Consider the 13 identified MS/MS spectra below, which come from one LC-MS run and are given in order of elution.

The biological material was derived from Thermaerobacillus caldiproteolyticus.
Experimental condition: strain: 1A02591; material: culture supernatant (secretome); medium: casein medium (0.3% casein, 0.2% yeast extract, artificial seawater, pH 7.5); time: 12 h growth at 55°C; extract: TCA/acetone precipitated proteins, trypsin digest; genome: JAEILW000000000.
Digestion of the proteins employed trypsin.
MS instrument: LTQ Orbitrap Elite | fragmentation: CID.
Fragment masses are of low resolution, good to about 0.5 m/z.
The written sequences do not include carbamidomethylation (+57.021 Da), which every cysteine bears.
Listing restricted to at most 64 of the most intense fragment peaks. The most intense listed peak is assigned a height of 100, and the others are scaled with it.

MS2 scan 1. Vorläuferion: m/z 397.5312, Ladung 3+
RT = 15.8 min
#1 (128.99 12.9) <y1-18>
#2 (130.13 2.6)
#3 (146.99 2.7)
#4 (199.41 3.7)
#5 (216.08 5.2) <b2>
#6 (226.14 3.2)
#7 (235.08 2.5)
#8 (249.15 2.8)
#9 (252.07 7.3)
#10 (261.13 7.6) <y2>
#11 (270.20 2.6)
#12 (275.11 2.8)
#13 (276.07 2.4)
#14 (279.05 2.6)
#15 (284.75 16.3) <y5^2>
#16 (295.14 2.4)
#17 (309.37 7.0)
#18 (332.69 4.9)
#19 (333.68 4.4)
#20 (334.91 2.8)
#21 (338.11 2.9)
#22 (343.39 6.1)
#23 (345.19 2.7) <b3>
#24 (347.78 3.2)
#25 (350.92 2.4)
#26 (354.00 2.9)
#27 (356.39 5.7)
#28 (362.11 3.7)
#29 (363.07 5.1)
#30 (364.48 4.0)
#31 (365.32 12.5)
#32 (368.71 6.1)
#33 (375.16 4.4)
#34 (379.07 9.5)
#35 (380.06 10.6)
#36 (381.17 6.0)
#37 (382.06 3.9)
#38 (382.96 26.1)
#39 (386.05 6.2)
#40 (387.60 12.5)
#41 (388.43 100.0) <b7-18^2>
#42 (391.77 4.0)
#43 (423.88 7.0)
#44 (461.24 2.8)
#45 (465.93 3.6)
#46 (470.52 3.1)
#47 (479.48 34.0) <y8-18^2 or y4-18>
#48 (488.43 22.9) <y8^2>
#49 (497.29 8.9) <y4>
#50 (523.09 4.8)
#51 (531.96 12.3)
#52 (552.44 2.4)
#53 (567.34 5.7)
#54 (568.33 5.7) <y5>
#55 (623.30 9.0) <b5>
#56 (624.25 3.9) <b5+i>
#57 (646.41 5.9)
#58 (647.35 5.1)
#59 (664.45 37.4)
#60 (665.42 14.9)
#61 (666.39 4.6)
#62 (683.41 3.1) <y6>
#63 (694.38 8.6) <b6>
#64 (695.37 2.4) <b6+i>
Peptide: SKEYDAVHNK [0.99]
PTMs: none
Molecular formula: C51H79N15O18
Monoisotopic mass: 1189.5728 Da
Error: -0.8 ppm
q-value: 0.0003

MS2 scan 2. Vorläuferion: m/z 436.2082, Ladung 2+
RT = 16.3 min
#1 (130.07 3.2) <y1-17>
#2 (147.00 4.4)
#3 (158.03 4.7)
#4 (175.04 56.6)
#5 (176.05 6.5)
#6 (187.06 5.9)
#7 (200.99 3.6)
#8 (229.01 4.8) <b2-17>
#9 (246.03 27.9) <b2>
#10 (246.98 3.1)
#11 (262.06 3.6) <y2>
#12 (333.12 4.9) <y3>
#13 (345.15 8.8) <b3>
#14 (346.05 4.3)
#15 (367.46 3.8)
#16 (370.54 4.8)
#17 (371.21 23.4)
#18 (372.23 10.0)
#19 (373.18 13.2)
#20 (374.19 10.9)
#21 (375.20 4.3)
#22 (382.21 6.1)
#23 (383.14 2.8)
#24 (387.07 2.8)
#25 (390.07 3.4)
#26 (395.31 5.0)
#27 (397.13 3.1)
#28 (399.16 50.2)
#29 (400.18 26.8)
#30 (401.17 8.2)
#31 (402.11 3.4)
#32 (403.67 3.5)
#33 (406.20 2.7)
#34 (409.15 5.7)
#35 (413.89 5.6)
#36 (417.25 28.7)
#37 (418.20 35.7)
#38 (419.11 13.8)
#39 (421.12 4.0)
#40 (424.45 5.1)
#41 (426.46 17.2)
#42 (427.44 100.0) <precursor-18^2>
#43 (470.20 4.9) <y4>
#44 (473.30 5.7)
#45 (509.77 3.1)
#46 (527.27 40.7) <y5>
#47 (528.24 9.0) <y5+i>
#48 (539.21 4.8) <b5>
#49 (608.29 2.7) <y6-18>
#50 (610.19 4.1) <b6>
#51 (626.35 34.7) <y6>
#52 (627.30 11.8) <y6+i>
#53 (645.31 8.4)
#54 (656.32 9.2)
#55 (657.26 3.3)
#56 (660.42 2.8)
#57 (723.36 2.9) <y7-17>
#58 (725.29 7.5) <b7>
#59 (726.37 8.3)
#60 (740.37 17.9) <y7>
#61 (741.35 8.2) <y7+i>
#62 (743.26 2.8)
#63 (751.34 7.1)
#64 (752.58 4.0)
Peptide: MNVGHADK [0.99]
PTMs: none
Molecular formula: C35H58N12O12S
Monoisotopic mass: 870.4018 Da
Error: +0.1 ppm
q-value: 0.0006

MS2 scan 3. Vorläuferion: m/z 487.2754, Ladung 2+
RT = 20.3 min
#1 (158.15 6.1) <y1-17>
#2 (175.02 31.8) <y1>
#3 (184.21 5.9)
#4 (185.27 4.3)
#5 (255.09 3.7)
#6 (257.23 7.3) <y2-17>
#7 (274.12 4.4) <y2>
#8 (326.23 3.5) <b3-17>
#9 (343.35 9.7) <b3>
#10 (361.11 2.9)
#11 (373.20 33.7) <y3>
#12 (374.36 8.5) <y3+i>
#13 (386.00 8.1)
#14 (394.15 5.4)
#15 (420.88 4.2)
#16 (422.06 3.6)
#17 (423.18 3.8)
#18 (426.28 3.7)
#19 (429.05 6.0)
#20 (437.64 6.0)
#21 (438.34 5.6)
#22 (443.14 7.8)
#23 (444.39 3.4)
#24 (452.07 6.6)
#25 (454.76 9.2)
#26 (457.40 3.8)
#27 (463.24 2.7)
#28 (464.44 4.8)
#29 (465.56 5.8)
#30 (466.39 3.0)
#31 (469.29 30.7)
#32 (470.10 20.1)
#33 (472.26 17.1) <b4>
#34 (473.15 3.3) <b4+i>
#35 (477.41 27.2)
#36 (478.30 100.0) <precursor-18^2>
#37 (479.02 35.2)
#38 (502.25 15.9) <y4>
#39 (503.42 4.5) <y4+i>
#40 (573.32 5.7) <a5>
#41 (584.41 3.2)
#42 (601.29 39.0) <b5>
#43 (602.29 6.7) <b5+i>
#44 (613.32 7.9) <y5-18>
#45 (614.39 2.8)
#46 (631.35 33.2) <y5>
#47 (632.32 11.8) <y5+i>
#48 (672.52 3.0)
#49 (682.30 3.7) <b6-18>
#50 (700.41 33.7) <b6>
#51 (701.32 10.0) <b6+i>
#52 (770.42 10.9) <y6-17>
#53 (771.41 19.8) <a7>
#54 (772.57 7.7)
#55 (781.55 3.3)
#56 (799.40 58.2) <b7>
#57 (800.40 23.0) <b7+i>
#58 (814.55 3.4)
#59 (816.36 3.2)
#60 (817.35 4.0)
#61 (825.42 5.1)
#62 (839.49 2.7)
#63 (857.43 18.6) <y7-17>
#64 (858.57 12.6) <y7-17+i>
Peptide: VSREEVVR [0.99]
PTMs: none
Molecular formula: C40H72N14O14
Monoisotopic mass: 972.5352 Da
Error: +1.0 ppm
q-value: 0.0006

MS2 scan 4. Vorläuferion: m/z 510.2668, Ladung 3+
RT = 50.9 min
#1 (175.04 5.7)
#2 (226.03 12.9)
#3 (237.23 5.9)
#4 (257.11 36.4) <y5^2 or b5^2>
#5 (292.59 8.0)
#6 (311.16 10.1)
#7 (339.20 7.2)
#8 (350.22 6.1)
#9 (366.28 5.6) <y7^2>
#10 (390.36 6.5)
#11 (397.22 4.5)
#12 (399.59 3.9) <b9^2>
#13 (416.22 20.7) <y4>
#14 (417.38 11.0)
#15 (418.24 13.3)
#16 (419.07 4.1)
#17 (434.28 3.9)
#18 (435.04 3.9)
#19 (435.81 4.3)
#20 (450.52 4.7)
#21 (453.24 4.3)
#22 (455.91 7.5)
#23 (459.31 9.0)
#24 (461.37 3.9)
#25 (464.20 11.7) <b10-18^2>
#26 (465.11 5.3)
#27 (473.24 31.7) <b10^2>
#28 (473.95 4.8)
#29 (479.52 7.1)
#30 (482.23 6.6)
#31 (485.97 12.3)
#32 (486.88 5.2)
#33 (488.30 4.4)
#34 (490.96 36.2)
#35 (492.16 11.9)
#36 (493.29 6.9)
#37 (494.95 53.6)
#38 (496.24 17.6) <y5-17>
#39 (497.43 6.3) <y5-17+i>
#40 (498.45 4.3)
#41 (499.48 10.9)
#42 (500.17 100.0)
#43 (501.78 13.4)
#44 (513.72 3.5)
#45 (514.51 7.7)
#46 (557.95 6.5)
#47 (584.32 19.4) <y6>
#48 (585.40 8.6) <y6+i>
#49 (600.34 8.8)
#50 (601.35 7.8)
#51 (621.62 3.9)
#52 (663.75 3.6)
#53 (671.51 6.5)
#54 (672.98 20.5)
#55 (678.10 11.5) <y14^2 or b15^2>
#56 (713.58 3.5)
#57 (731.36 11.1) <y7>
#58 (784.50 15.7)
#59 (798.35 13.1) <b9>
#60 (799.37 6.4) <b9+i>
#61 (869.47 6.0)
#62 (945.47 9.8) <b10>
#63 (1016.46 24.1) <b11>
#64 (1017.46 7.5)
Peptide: SSISHSGAAFAPGAIR [0.99]
PTMs: none
Molecular formula: C66H105N21O21
Monoisotopic mass: 1527.7794 Da
Error: -0.5 ppm
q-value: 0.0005

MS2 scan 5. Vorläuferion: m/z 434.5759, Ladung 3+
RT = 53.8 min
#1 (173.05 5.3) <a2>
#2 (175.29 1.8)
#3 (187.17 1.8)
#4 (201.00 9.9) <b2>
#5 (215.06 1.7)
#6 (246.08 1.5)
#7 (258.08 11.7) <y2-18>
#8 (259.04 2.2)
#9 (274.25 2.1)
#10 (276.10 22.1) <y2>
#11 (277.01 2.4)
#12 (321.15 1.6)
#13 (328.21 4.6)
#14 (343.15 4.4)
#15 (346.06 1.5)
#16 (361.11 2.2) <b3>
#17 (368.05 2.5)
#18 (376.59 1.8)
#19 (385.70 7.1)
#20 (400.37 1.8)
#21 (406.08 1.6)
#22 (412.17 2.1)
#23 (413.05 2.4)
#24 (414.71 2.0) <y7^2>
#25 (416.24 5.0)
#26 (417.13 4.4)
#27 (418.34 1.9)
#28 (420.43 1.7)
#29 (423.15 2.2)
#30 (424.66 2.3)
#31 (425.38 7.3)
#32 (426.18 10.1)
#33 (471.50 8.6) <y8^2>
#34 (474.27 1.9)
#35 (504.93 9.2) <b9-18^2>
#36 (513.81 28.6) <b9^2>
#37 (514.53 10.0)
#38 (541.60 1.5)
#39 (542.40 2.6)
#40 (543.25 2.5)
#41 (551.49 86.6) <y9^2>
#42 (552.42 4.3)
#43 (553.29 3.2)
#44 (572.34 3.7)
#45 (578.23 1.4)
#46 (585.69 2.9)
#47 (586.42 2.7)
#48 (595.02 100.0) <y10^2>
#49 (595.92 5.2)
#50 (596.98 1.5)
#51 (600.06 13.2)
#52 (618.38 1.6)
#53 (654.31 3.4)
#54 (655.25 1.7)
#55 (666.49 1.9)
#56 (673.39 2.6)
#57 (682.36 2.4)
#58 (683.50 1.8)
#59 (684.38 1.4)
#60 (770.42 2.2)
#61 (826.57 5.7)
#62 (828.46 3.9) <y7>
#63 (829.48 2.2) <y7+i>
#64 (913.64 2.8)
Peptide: ISCLPIVKDEK [0.99]
PTMs: only the fixed ones
Molecular formula: C57H100N14O18S
Monoisotopic mass: 1300.7061 Da
Error: -0.2 ppm
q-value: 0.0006

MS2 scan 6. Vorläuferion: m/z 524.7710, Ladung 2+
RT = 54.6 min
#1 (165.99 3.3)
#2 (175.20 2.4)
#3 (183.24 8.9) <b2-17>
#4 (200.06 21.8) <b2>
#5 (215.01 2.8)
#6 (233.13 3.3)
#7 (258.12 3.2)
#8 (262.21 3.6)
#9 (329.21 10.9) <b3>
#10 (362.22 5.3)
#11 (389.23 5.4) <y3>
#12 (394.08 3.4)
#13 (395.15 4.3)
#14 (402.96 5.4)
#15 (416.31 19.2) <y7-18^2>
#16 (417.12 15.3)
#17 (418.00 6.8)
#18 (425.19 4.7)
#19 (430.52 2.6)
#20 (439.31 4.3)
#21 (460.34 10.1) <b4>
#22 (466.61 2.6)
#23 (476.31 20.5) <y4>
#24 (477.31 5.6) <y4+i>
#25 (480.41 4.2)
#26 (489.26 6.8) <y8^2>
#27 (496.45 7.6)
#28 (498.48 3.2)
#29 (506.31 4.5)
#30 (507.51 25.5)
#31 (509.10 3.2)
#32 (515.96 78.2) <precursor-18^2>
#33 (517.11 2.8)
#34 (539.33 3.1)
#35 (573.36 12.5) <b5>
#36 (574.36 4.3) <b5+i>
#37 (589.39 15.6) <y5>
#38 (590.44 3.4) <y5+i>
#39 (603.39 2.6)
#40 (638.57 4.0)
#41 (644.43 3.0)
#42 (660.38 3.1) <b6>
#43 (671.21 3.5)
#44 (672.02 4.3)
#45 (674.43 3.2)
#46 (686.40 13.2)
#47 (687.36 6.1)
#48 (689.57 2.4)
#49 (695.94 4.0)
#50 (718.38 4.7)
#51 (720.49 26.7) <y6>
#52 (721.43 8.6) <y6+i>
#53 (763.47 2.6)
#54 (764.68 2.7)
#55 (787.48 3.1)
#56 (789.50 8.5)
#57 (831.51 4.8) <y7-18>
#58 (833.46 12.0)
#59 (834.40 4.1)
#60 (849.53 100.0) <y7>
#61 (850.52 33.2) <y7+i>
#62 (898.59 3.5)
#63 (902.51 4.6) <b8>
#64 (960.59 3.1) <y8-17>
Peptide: AQEMISLEK [0.99]
PTMs: none
Molecular formula: C44H77N11O16S
Monoisotopic mass: 1047.5270 Da
Error: +0.4 ppm
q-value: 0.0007

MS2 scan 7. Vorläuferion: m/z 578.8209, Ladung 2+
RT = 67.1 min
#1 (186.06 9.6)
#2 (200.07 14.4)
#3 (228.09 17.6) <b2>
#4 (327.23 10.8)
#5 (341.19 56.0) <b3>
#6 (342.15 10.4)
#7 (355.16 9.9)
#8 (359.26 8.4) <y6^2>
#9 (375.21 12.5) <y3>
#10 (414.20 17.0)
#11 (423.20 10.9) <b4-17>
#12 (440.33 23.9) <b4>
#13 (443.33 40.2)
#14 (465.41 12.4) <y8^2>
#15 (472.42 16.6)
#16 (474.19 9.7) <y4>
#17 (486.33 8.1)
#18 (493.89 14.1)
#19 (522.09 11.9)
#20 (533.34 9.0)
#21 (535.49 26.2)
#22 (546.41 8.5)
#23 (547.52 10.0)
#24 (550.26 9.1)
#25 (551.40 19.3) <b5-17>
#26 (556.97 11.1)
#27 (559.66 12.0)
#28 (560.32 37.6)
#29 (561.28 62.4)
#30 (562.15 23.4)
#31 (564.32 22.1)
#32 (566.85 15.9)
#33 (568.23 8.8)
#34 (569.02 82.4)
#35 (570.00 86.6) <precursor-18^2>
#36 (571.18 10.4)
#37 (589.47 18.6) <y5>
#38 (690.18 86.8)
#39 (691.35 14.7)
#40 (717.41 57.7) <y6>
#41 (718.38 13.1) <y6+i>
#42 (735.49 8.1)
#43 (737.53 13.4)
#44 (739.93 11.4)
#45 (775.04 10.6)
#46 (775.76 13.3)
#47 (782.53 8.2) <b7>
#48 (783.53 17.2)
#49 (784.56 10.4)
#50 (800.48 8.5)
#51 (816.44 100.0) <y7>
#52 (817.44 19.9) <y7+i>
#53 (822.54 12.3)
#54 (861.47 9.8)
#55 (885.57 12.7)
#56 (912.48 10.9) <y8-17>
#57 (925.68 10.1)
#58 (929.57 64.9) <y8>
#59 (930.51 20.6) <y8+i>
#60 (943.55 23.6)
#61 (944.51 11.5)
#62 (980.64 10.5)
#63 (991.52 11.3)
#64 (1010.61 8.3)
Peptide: NLLVQDVAER [0.99]
PTMs: none
Molecular formula: C49H85N15O17
Monoisotopic mass: 1155.6248 Da
Error: +2.1 ppm
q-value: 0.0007

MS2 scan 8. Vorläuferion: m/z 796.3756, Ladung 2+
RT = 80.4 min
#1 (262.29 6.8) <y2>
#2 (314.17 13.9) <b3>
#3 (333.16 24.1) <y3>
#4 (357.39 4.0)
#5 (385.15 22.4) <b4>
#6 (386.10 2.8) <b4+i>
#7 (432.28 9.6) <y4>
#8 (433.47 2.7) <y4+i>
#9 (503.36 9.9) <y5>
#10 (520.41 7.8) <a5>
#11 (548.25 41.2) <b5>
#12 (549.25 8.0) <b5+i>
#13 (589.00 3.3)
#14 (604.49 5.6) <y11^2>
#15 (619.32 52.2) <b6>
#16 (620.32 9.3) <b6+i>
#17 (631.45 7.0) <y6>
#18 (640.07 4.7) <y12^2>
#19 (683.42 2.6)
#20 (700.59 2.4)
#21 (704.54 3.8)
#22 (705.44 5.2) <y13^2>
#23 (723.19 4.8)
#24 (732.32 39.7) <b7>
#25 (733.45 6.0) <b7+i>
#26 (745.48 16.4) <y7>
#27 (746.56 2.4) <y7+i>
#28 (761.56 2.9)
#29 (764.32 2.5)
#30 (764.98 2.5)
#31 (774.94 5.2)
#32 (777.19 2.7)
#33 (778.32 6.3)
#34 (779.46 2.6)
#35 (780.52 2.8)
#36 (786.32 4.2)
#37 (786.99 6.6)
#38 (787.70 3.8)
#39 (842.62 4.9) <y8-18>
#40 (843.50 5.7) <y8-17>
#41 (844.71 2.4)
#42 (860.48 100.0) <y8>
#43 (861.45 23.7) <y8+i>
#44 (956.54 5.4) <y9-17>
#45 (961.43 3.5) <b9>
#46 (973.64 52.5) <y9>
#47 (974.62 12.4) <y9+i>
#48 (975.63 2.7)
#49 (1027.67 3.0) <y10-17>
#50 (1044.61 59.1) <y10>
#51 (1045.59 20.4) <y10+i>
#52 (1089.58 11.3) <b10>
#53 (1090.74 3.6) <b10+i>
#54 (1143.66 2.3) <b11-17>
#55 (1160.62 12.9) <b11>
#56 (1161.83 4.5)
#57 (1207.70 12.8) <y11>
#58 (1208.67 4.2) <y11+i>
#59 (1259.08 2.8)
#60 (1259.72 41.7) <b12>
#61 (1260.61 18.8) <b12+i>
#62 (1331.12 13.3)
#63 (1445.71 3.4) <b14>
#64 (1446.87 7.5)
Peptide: [-17.0265]-QAMAYAIDNQAVADK [0.99]
PTMs: cyclisation to pyroglutamate on the N-terminus
Molecular formula: C68H106N18O24S
Monoisotopic mass: 1590.7348 Da
Error: +1.2 ppm
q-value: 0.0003

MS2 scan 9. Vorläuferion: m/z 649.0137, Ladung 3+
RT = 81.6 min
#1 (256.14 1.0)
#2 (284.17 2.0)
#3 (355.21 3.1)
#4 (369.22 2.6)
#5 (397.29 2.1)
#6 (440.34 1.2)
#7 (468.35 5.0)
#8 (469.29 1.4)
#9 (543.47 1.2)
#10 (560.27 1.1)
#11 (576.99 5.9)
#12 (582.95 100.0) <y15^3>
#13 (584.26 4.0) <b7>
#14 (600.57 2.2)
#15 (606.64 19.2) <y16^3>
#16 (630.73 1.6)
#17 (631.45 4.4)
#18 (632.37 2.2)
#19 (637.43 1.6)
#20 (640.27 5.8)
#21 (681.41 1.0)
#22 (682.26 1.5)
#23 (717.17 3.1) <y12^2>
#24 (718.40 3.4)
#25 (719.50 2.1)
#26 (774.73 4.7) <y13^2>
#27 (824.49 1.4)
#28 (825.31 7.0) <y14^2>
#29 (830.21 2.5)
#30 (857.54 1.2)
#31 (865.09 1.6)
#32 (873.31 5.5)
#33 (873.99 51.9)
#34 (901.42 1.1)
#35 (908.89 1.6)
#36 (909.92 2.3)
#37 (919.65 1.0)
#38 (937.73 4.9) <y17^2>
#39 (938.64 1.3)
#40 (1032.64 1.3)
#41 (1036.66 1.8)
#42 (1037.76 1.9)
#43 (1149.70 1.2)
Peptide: AGAPTDATIEQLKPYLEK [0.90]
PTMs: none
Molecular formula: C87H141N21O29
Monoisotopic mass: 1944.0204 Da
Error: -0.6 ppm
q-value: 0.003

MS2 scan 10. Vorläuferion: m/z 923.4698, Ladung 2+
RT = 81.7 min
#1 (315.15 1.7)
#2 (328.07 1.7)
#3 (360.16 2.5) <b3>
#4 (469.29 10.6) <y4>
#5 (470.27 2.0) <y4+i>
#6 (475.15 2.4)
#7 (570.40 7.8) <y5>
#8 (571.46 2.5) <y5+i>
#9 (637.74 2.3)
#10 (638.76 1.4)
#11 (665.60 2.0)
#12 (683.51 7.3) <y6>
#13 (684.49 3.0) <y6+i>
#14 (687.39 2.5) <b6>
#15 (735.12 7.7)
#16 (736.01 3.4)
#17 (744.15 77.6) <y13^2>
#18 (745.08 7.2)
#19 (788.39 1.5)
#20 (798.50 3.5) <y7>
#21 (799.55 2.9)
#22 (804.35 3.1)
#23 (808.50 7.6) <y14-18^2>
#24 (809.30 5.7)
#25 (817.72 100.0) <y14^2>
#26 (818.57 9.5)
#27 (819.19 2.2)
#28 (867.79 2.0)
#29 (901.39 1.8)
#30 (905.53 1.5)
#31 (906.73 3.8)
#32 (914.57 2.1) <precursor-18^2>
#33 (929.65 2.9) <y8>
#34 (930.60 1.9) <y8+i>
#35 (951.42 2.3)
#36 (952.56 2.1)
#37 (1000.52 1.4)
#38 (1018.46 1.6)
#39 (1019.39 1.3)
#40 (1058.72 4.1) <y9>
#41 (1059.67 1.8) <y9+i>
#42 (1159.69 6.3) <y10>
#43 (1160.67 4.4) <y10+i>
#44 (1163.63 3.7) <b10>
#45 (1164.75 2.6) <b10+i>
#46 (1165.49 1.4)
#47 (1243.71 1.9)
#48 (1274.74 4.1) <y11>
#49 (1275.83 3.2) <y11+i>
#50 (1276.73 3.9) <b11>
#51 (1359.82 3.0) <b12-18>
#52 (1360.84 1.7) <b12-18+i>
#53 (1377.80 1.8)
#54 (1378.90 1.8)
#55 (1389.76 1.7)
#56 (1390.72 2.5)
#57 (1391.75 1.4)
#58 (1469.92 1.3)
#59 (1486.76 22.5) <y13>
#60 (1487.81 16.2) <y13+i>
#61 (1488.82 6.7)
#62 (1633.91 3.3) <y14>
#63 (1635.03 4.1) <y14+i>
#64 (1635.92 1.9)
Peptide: IVFPDDTEMDLTPKPK [0.99]
PTMs: none
Molecular formula: C83H132N18O27S
Monoisotopic mass: 1844.9230 Da
Error: +1.1 ppm
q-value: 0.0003

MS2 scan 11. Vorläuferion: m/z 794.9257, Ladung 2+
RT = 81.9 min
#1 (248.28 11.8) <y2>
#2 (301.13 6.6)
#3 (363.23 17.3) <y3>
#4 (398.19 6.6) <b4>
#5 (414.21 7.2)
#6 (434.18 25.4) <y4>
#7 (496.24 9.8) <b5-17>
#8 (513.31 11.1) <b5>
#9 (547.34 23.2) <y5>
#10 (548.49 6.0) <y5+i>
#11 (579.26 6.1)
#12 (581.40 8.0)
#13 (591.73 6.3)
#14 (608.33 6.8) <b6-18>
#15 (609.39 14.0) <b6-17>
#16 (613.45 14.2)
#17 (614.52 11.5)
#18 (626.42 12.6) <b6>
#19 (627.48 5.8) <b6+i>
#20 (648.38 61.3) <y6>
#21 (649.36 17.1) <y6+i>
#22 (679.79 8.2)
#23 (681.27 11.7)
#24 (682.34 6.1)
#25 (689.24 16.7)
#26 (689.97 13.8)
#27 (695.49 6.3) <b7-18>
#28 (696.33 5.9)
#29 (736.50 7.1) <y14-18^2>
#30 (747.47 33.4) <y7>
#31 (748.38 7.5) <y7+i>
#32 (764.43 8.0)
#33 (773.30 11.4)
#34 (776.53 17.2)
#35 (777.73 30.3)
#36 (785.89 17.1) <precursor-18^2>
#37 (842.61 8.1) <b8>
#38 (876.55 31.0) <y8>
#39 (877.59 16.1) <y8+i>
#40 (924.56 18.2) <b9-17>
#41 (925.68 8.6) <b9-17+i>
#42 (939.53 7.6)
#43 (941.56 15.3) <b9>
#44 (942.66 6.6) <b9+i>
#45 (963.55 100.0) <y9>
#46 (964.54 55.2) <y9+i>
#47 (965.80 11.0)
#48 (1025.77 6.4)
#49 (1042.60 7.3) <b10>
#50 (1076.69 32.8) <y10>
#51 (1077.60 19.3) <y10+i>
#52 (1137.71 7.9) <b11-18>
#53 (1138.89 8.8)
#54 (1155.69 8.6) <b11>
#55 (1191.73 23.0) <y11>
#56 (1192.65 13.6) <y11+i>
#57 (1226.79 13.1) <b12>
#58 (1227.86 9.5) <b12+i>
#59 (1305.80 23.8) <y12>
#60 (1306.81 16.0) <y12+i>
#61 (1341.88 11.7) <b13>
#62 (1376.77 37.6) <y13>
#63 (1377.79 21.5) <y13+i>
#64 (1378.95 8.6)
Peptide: VLANDLSEVTLADTK [0.99]
PTMs: none
Molecular formula: C68H117N17O26
Monoisotopic mass: 1587.8356 Da
Error: +0.8 ppm
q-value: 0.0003

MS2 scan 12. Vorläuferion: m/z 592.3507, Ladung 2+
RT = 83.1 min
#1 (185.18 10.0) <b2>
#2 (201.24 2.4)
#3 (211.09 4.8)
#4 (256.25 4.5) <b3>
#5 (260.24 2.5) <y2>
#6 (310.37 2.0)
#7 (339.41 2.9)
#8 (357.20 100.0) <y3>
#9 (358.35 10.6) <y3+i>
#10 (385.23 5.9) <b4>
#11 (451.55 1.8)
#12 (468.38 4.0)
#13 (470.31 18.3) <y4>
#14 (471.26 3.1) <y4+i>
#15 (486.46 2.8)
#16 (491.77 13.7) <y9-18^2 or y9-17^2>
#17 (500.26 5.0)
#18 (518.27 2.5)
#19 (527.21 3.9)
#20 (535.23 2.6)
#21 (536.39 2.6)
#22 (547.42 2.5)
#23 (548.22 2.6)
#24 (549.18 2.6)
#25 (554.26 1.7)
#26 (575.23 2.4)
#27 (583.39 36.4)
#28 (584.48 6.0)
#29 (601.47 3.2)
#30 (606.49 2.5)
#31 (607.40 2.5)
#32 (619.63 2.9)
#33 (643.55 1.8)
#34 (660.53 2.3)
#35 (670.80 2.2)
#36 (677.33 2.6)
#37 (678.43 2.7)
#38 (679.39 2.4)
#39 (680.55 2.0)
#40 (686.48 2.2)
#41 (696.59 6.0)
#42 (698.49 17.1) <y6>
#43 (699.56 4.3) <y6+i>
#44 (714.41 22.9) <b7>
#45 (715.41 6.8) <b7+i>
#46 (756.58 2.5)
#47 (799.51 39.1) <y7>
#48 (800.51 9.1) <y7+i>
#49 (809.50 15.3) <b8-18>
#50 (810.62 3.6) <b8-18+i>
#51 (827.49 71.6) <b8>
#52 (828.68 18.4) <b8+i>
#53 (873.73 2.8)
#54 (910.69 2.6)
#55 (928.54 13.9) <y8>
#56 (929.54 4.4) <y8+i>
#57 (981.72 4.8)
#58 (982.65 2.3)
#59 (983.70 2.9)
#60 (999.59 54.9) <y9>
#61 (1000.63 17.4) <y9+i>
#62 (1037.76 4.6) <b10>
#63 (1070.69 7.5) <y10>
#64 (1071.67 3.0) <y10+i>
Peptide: IAAETDLIPLK [0.99]
PTMs: none
Molecular formula: C54H94N12O17
Monoisotopic mass: 1182.6860 Da
Error: +0.7 ppm
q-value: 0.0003

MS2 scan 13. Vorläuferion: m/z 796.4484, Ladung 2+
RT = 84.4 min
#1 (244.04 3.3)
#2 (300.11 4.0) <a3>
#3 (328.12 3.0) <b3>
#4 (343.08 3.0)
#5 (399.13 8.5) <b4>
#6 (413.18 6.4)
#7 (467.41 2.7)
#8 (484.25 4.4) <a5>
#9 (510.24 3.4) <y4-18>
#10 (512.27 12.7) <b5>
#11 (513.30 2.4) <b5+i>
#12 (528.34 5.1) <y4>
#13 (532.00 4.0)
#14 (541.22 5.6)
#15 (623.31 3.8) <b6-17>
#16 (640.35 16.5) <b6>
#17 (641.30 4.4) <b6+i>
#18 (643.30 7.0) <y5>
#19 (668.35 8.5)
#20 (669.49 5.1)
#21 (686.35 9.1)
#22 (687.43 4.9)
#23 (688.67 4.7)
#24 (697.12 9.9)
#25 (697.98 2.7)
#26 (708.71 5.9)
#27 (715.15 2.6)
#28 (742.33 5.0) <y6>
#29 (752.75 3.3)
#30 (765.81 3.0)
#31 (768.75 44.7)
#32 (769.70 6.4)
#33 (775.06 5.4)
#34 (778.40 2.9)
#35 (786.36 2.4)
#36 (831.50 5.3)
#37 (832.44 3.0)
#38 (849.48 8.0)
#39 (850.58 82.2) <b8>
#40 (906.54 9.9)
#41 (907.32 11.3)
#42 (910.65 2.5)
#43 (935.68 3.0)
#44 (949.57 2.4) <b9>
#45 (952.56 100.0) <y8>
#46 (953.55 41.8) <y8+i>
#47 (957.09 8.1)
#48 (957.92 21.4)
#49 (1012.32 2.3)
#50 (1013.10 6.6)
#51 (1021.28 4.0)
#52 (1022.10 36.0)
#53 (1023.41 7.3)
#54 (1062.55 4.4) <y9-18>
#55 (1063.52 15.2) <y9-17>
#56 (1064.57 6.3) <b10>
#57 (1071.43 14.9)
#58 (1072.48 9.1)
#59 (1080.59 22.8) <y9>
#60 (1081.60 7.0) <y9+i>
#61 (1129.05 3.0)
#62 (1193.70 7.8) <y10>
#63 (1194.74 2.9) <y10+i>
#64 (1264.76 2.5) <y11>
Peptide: VVEALQPIVDMHLK [0.99]
PTMs: none
Molecular formula: C72H122N18O20S
Monoisotopic mass: 1590.8803 Da
Error: +1.2 ppm
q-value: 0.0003